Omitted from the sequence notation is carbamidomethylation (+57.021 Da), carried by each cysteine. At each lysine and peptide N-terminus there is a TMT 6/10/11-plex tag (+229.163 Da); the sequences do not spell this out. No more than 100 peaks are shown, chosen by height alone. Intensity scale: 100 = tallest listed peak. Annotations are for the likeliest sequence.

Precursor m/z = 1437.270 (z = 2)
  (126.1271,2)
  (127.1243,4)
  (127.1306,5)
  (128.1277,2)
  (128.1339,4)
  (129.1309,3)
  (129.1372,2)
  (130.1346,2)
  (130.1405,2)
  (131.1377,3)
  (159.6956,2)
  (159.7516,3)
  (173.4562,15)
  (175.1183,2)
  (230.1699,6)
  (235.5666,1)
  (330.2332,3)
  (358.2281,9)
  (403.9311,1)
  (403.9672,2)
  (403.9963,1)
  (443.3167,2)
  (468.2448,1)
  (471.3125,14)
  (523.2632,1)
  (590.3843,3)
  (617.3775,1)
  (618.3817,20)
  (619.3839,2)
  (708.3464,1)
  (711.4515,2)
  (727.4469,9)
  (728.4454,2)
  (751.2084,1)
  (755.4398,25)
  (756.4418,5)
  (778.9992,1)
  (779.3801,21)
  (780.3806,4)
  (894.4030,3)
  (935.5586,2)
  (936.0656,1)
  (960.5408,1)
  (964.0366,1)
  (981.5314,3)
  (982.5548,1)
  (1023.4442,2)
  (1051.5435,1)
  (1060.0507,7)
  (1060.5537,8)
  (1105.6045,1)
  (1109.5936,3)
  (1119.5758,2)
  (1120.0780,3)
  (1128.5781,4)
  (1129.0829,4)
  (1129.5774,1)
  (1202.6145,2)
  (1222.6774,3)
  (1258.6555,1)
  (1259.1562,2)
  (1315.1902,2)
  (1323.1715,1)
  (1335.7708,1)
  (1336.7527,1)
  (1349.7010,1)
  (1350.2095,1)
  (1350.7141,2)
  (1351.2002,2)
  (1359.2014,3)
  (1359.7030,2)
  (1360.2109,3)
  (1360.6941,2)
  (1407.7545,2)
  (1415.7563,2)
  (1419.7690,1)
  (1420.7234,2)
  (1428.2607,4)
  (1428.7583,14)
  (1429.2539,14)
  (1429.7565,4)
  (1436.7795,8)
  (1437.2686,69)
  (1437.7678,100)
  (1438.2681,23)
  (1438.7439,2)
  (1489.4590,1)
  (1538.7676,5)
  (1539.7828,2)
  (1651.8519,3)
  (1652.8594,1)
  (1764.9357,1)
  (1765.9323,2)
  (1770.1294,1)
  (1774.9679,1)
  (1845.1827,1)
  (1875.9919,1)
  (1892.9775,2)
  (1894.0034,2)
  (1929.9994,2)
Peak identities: parent 2+ 13C at 1437.7678 | parent 2+ at 1437.2686 | b4 at 755.4398 | parent 2+ 13C2 at 1438.2681 | y7 at 779.3801 | b3 at 618.3817 | parent-NH3 2+ at 1428.7583 | b2 at 471.3125 | parent-NH3 2+ 13C at 1429.2539 | b1 at 358.2281 | a4 at 727.4469 | y17 2+ 13C at 1060.5537 | y17 2+ at 1060.0507 | intact tag at 230.1699 | tag reporter at 127.1306 | b4 13C at 756.4418 | y12 at 1538.7676 | y18 2+ at 1128.5781 | y7 13C at 780.3806 | parent-H2O 2+ at 1428.2607 | y18 2+ 13C at 1129.0829 | tag reporter at 128.1339 | parent-NH3 2+ 13C2 at 1429.7565 | tag reporter at 127.1243 | y8 at 894.4030 | b7 at 1109.5936 | tag reporter at 131.1377 | a3 at 590.3843 | b6 at 981.5314 | b8 at 1222.6774 | y13 at 1651.8519 | a1 at 330.2332 | tag reporter at 129.1309 | y18-H2O 2+ 13C at 1120.0780 | tag reporter at 126.1271 | tag reporter at 128.1277 | y1 at 175.1183 | y12 13C at 1539.7828 | b3 13C at 619.3839 | tag reporter at 129.1372 | a4 13C at 728.4454 | y15 at 1892.9775 | tag reporter at 130.1405 | y20 2+ 13C at 1259.1562 | y9 at 1023.4442 | tag reporter at 130.1346 | y14 13C at 1765.9323 | y18-H2O 2+ at 1119.5758 | a2 at 443.3167 | y18 2+ 13C2 at 1129.5774 | b9 at 1335.7708 | y4 at 523.2632 | y17-NH3 2+ at 1051.5435 | y14 at 1764.9357 | y15-NH3 at 1875.9919 | y13 13C at 1652.8594 | y20 2+ at 1258.6555 | int. PEQL at 468.2448 | b10-NH3 at 1419.7690 | y6 at 708.3464
Best hit: QLFHPEQLITGKEDAANNYAR, probability 99%
Elemental formula: C122[13C]8H203N33[15N]2O38
Backbone bonds with an ion: 14 of 20
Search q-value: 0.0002
Order not shown by the fragments: P5-E6, T10-K12, A16-N17, N18-A20

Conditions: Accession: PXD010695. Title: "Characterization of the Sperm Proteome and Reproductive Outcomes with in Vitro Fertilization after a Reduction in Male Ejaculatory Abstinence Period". Biological source: Homo sapiens. Recorded for this sample: material: sperm from semen; clinical group: normal. Enzyme: trypsin. Peptides were fragmented with HCD and the spectra were recorded on Orbitrap Fusion.